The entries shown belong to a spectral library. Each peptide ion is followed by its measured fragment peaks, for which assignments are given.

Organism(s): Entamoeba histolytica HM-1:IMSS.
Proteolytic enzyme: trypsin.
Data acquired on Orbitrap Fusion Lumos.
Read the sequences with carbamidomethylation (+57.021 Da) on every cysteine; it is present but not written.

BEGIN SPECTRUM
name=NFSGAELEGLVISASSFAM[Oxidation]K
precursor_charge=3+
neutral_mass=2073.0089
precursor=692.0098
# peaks
#1 [159.076:9] = int(SA)
#2 [183.113:9] = int(IS-H2O)
#3 [185.165:21]
#4 [201.123:15] = int(IS)
#5 [215.139:14] = int(EL-CO)
#6 [217.097:12]
#7 [230.150:10] = y2-CH4SO
#8 [234.124:87] = a2
#9 [243.134:12] = int(EL)
#10 [244.213:14]
#11 [262.119:39] = b2
#12 [294.148:27] = y2
#13 [301.187:10] = y3-CH4SO
#14 [365.185:27] = y3
#15 [448.256:10] = y4-CH4SO
#16 [512.254:16] = y4
#17 [589.225:9] = b6-NH3
#18 [599.286:20] = y5
#19 [606.250:15] = b6
#20 [622.320:31] = y6-CH4SO
#21 [686.316:46] = y6
#22 [694.363:9]
#23 [719.334:11] = b7
#24 [739.358:9]
#25 [757.357:45] = y7
#26 [780.388:59] = y8-CH4SO
#27 [844.386:100] = y8
#28 [848.368:9]
#29 [856.441:9]
#30 [887.387:11] = b9-H2O
#31 [888.374:22] = b9-NH3
#32 [893.471:36] = y9-CH4SO
#33 [905.398:51] = b9
#34 [957.469:62] = y9
#35 [992.540:11] = y10-CH4SO
#36 [1000.475:10] = b10-H2O
#37 [1001.459:18] = b10-NH3
#38 [1018.483:29] = b10
#39 [1056.540:19] = y10
#40 [1117.552:13] = b11
END SPECTRUM
Confidence: firm, 99%

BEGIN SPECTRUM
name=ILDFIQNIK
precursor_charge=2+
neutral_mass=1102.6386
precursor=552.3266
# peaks
#1 [120.081:39] = Imm-F
#2 [129.066:10]
#3 [129.102:20] = y1-H2O
#4 [130.086:11] = y1-NH3
#5 [136.075:11]
#6 [147.113:20] = y1
#7 [173.128:5]
#8 [175.119:6]
#9 [199.181:100] = a2
#10 [201.123:11]
#11 [227.175:31] = b2
#12 [235.108:6] = int(DF-CO)
#13 [242.150:7] = int(IQ)
#14 [243.110:10] = int(QN)
#15 [244.214:15]
#16 [261.157:7] = int(FI)
#17 [263.103:13] = int(DF)
#18 [276.132:8]
#19 [298.644:8]
#20 [300.203:8]
#21 [342.202:14] = b3
#22 [356.193:15] = int(IQN)
#23 [357.214:7] = y3-NH3
#24 [368.157:6]
#25 [374.240:23] = y3
#26 [376.187:15] = int(LDF)
#27 [385.183:6]
#28 [484.289:8] = y4-H2O
#29 [485.271:14] = y4-NH3
#30 [502.298:19] = y4
#31 [578.267:6]
#32 [596.279:8]
#33 [615.382:17] = y5
#34 [618.288:8]
#35 [721.384:6]
#36 [731.373:12]
#37 [762.449:29] = y6
#38 [860.455:7] = y7-NH3
#39 [877.476:96] = y7
#40 [990.562:33] = y8
END SPECTRUM
Confidence: firm, 99%

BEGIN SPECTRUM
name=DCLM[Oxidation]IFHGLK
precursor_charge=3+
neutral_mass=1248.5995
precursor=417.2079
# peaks
#1 [130.086:23] = y1-NH3
#2 [133.043:10] = Imm-C(cam)
#3 [133.061:100]
#4 [147.113:29] = y1
#5 [159.076:24]
#6 [169.133:18]
#7 [180.102:36]
#8 [187.144:23]
#9 [195.088:9]
#10 [197.128:11]
#11 [233.132:15]
#12 [242.012:6]
#13 [246.127:16]
#14 [248.070:19] = a2
#15 [259.039:12]
#16 [261.127:21]
#17 [276.065:28] = b2
#18 [285.135:6]
#19 [317.219:27] = y3
#20 [339.856:7]
#21 [351.857:6]
#22 [352.191:7]
#23 [353.860:10]
#24 [357.718:10] = y6²⁺
#25 [370.192:16]
#26 [390.724:11]
#27 [399.237:33] = y7-CH4SO²⁺
#28 [431.236:37] = y7²⁺
#29 [454.277:29] = y4
#30 [455.240:8] = int(IFHG)
#31 [455.779:22] = y8-CH4SO²⁺
#32 [487.778:18] = y8²⁺
#33 [568.325:7]
#34 [601.346:43] = y5
#35 [619.356:18]
#36 [651.361:7]
#37 [714.429:45] = y6
#38 [724.414:10]
#39 [797.466:18] = y7-CH4SO
#40 [861.462:15] = y7
END SPECTRUM
Confidence: firm, 99%

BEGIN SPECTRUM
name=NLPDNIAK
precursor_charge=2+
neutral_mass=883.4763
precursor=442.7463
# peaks
#1 [101.071:9]
#2 [110.071:6]
#3 [120.081:21]
#4 [129.066:5]
#5 [129.102:26] = y1-H2O
#6 [130.086:14] = y1-NH3
#7 [136.076:14]
#8 [141.102:9]
#9 [147.113:26] = y1
#10 [155.118:17]
#11 [180.102:27]
#12 [183.113:22]
#13 [200.139:100] = a2
#14 [218.150:6] = y2
#15 [221.085:5]
#16 [228.134:12] = b2
#17 [233.129:7]
#18 [239.095:8]
#19 [244.100:5]
#20 [244.213:8]
#21 [246.181:11]
#22 [261.125:9]
#23 [279.134:24]
#24 [300.203:6]
#25 [327.130:25] = int(PDN)
#26 [329.116:6]
#27 [329.182:17] = y6²⁺
#28 [402.271:9]
#29 [412.219:16] = a4
#30 [440.214:13] = b4
#31 [445.278:9] = y4
#32 [483.255:5]
#33 [511.251:7] = int(PDNIA)
#34 [538.300:7]
#35 [539.301:11]
#36 [560.304:9] = y5
#37 [572.377:7]
#38 [619.357:7]
#39 [638.368:7]
#40 [657.356:68] = y6
END SPECTRUM
Confidence: firm, 99%

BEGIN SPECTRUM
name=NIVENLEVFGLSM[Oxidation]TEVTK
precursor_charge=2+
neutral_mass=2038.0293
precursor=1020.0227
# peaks
#1 [155.118:17]
#2 [159.092:40]
#3 [173.129:18]
#4 [200.140:100] = a2
#5 [215.139:25]
#6 [228.134:90] = b2
#7 [232.142:17]
#8 [244.214:31]
#9 [267.874:17]
#10 [300.203:30]
#11 [315.168:20]
#12 [327.202:30] = b3
#13 [343.163:21] = int(VEN)
#14 [357.176:26] = int(ENL)
#15 [389.389:18]
#16 [456.248:22] = b4
#17 [638.350:21]
#18 [683.373:23] = b6
#19 [688.516:17]
#20 [799.427:18]
#21 [811.387:26] = y7
#22 [812.406:16] = b7
#23 [853.405:16]
#24 [862.473:20]
#25 [917.501:36] = y9-CH4SO
#26 [924.480:26] = y8
#27 [957.485:55]
#28 [963.500:42]
#29 [981.489:29] = y9
#30 [993.469:34]
#31 [1023.764:16]
#32 [1062.554:21]
#33 [1064.567:48] = y10-CH4SO
#34 [1128.561:46] = y10
#35 [1163.628:46] = y11-CH4SO
#36 [1227.634:26] = y11
#37 [1341.635:23]
#38 [1356.673:45] = y12
#39 [1706.553:18]
#40 [1713.827:32]
END SPECTRUM
Confidence: firm, 99%